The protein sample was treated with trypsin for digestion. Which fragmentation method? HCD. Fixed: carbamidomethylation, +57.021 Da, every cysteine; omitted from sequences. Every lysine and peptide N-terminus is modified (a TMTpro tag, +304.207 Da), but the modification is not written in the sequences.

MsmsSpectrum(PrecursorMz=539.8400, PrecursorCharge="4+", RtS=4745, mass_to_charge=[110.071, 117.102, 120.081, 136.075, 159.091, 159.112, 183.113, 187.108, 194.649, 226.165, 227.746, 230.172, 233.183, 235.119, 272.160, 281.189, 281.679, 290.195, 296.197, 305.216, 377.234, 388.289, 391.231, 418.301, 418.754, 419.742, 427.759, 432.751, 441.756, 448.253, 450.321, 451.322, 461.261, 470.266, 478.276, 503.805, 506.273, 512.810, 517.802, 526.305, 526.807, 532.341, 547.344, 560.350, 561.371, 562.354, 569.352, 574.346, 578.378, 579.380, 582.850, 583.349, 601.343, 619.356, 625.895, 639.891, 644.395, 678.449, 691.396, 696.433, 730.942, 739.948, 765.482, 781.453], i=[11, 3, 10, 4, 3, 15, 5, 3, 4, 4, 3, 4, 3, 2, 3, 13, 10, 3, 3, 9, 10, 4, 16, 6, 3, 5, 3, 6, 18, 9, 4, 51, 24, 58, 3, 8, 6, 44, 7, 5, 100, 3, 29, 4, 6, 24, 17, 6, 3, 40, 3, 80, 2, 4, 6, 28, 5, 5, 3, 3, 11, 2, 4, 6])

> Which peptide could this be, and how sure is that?
IEPHTGLLLLSVQK
Confidence in the match: 99%

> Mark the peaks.
110.071 immonium H; 159.112 int. SV-CO; 187.108 int. SV; 226.165 y1^2; 235.119 int. PH; 272.160 int. TGL; 281.679 y2-NH3^2; 290.195 y2^2; 305.216 intact tag; 391.231 b4^2; 418.301 b1; 432.751 b5-H2O^2; 441.756 b5^2; 451.322 y1; 461.261 b6-H2O^2; 470.266 b6^2; 506.273 int. PHTGL; 517.802 b7-H2O^2; 526.807 b7^2; 547.344 b2; 561.371 y2-H2O; 562.354 y2-NH3; 574.346 b8-H2O^2; 579.380 y2; 583.349 b8^2; 619.356 int. PHTGLL; 639.891 b9^2; 644.395 b3; 678.449 y3; 696.433 b10^2; 730.942 b11-H2O^2; 739.948 b11^2; 765.482 y4; 781.453 b4

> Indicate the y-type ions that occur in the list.
y1, y2, y3 and y4.

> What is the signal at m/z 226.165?
For m/z 226.165, the assignment is y1^2: the last residue (K), charge 2+.